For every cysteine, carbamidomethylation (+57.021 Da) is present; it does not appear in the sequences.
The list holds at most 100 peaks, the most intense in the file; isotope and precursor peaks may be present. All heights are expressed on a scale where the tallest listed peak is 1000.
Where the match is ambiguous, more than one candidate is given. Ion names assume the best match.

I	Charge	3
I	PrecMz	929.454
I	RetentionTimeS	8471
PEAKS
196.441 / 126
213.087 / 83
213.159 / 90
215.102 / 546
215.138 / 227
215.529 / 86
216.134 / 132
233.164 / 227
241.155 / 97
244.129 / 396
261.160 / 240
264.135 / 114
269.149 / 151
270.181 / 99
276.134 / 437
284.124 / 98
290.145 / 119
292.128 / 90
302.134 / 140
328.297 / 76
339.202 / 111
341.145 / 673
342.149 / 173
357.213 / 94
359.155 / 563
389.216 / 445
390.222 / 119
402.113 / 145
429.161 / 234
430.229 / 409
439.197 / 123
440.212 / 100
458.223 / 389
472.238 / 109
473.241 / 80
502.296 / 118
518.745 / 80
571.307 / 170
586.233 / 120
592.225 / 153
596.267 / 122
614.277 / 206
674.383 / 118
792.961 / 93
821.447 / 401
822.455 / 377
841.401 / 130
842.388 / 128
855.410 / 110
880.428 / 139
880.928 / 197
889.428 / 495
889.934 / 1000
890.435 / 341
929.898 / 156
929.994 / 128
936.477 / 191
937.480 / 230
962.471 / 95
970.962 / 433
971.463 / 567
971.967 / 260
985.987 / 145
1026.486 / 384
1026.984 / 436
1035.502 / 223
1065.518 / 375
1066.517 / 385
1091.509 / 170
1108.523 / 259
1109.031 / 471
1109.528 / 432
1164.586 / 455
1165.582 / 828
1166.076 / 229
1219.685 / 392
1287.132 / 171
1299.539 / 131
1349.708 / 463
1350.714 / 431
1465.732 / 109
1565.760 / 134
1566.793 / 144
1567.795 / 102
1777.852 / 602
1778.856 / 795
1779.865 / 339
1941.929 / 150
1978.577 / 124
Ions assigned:
ion	m/z
y2+	290.15
y3+	389.22
y4+	502.30
y6+	674.38
y7+	821.45
y8+	936.48
y9+	1065.52
y10+	1164.59
y12+	1349.71
y16+	1777.85
y16++	889.43
y17++	970.96
y19++	1108.52
b2+	215.10
b3+	302.13
b4+	359.16
b5+	458.22
b6+	571.31
y16-H2O++	880.43
y18-NH3++	1026.49
b3-H2O+	284.12
b4-H2O+	341.15
b5-H2O+	440.21
a5+	430.23
int. PD	213.09
int. VL	213.16
int. LF-CO	233.16
int. VSG	244.13
int. LF	261.16
int. QY-CO	264.14
int. GVL	270.18
int. FQ	276.13
int. QY	292.13
int. KVE-H2O	339.20
int. KVE	357.21
int. PDTD	429.16
int. FQY	439.20
int. KVED	472.24
int. PDTDGK	614.28
b4-H2O+ M+1	342.15
y3+ M+1	390.22
y7+ M+1	822.46
y16-H2O++ M+1	880.93
y16++ M+1	889.93
y16++ M+2	890.44
y17++ M+1	971.46
y17++ M+2	971.97
y18-NH3++ M+1	1026.98
y9+ M+1	1066.52
y19++ M+1	1109.03
y19++ M+2	1109.53
y12+ M+1	1350.71
y16+ M+1	1778.86
y16+ M+2	1779.87
Sequences that fit:
- DVSGVLFQYPDTDGKVEDFTALVDR | near certain, 99%
Modified residues: none | Calculated mass: 2785.3447 Da | Explained intensity: 75% | Cleavages seen: 16 of 24 | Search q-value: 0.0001 | Protein: Glycine cleavage system P protein (GLDC, A0A671UIU6) | Position in protein: 271-295 | Precursor neutral mass: 2785.340 Da | Stretches of unproven order: D1-V2, F7-Q8, P10-D13, G14-K15, T20-A21, D24-R25

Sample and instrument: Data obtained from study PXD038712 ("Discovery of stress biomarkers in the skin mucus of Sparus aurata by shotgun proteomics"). This one is from Sparus aurata. The protease here was trypsin. Tandem mass spectra were obtained on Q Exactive.